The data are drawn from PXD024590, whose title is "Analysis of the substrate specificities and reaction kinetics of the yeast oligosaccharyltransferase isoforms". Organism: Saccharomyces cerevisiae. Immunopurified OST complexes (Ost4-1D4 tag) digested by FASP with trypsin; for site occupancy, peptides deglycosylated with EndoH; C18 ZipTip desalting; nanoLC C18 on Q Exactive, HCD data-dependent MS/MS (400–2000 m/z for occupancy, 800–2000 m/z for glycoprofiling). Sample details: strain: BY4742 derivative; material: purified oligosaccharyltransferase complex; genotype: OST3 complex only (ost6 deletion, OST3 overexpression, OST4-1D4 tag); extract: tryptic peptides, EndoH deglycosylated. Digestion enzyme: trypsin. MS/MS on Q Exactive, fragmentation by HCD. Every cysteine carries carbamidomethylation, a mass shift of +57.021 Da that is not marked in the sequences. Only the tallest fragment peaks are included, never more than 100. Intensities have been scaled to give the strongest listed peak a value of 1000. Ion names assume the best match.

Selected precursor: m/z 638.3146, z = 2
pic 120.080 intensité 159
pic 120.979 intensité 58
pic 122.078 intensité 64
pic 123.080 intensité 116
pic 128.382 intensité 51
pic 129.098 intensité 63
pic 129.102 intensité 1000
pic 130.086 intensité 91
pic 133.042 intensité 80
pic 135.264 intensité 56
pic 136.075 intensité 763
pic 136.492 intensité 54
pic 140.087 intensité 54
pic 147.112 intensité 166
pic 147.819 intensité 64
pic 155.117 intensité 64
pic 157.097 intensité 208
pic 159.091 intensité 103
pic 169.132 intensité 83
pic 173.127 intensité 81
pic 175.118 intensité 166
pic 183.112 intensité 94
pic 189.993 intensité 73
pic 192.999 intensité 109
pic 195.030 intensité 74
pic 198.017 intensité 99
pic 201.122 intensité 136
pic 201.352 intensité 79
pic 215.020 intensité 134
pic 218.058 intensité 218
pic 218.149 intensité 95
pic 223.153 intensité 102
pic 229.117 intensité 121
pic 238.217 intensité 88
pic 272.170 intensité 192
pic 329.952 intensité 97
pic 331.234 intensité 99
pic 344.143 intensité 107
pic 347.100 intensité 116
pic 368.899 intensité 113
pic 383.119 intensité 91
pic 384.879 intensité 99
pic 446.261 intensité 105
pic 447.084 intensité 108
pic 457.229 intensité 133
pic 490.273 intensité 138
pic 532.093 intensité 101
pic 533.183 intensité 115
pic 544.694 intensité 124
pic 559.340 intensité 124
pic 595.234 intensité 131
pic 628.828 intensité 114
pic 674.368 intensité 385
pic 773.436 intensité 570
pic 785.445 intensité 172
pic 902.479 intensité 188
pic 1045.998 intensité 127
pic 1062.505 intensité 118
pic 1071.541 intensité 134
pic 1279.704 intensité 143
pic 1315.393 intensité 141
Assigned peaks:
mz,ion
147.112,y1
218.149,y2
331.234,y3
446.261,y4
559.340,y5
674.368,y6
773.436,y7
902.479,y8
1062.505,y9
157.097,b2
130.086,y1-17
201.122,y2-17
129.102,a2
344.143,internal-EVD
347.100,internal-GCE
457.229,internal-EVDL
133.042,imm(C(cam))
Best candidate: GVGCEVDLDLAK
Assignment confidence: firm
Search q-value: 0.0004
From protein: Activator of C kinase protein 1 (ACK1, Q07622)
Observed mass: 1274.615 Da